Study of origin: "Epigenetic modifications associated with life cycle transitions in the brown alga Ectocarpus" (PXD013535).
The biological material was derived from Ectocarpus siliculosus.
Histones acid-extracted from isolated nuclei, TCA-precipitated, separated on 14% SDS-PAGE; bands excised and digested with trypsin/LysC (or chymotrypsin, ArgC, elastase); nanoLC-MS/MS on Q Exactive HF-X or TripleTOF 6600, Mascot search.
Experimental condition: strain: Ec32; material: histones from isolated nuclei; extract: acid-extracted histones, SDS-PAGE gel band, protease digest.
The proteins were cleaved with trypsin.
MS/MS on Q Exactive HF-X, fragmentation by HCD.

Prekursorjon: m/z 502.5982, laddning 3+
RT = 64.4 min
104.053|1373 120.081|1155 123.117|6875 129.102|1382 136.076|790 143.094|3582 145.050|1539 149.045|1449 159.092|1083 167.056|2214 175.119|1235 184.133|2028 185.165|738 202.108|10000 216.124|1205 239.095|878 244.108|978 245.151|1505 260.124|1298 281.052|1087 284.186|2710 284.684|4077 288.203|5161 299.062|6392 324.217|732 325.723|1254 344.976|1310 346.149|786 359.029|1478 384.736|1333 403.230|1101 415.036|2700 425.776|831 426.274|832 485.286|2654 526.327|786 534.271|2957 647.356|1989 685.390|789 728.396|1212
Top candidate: TKAEAINMLMDLR (confidence 99%)
Chemical formula: C63H112N18O20S2
Precursor mass error: -0.9 ppm
Matched intensity: 18%
Bond coverage: 6 of 12
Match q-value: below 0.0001
Source protein: Peptidyl-prolyl cis-trans isomerase (Esi_0038_0163, D8LM37)
Residues: 31-43
Organism: Ectocarpus siliculosus
Order not shown by the fragments: T1-N7
Annotation:
104.053|1373 [imm(M)] 120.081|1155 [?] 123.117|6875 [?] 129.102|1382 [?] 136.076|790 [?] 143.094|3582 [?] 145.050|1539 [?] 149.045|1449 [?] 159.092|1083 [?] 167.056|2214 [?] 175.119|1235 [y1] 184.133|2028 [?] 185.165|738 [?] 202.108|10000 [?] 216.124|1205 [?] 239.095|878 [?] 244.108|978 [?] 245.151|1505 [?] 260.124|1298 [?] 281.052|1087 [?] 284.186|2710 [?] 284.684|4077 [?] 288.203|5161 [y2] 299.062|6392 [?] 324.217|732 [?] 325.723|1254 [?] 344.976|1310 [?] 346.149|786 [?] 359.029|1478 [?] 384.736|1333 [?] 403.230|1101 [y3] 415.036|2700 [?] 425.776|831 [?] 426.274|832 [?] 485.286|2654 [?] 526.327|786 [?] 534.271|2957 [y4] 647.356|1989 [y5] 685.390|789 [?] 728.396|1212 [b7]